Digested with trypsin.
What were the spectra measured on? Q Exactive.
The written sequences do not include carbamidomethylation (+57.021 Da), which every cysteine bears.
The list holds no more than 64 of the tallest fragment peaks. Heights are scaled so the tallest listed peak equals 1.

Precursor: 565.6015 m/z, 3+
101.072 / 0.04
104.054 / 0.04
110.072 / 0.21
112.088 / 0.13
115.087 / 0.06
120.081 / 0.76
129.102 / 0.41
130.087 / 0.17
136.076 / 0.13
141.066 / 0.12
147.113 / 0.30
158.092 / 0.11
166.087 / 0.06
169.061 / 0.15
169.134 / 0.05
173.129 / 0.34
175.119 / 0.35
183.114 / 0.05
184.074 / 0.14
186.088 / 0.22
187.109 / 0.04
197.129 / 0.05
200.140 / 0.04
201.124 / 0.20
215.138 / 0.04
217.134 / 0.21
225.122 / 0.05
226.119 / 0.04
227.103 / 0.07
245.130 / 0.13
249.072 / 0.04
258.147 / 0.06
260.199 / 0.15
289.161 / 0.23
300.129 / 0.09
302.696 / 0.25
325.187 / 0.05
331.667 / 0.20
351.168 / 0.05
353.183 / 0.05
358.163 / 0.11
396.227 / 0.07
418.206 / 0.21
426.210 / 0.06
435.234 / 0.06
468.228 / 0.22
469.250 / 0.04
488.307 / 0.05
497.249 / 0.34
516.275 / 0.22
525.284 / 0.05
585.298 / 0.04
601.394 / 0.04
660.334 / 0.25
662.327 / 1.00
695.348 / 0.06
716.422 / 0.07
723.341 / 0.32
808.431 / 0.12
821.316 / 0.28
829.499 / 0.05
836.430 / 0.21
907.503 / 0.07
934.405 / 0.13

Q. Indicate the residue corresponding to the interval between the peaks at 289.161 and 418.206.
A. Subtraction gives 129.045, which matches the residue mass of glutamate (E) (129.043).

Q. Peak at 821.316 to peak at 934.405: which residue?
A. The residue mass of leucine or isoleucine (L/I) is 113.084, which matches the gap of 113.089.

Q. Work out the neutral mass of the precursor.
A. 1693.783 Da. Working: subtract the proton mass 1.00728 from the m/z, then multiply by 3.

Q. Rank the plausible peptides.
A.
* RAES(+79.97)APELVPFEGGR	0.99

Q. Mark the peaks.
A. y_6 = 662.327 | F immonium = 120.081 | y_1 = 175.119 | b_5-98 = 497.249 | b_7-98 = 723.341 | b_7 = 821.316 | y_3 = 289.161 | b_8-98 = 836.430 | y_4 = 418.206 | internal-PF-28 = 217.134 | y_6^2 = 331.667 | b_8 = 934.405 | R-17 immonium = 112.088 | internal-PF = 245.130 | y_1-17 = 158.092 | internal-PE = 227.103 | b_4-98 = 426.210 | internal-VP = 197.129 | internal-VP-28 = 169.134

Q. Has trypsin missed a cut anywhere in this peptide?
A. No cut occurred after R1, so the count is 1.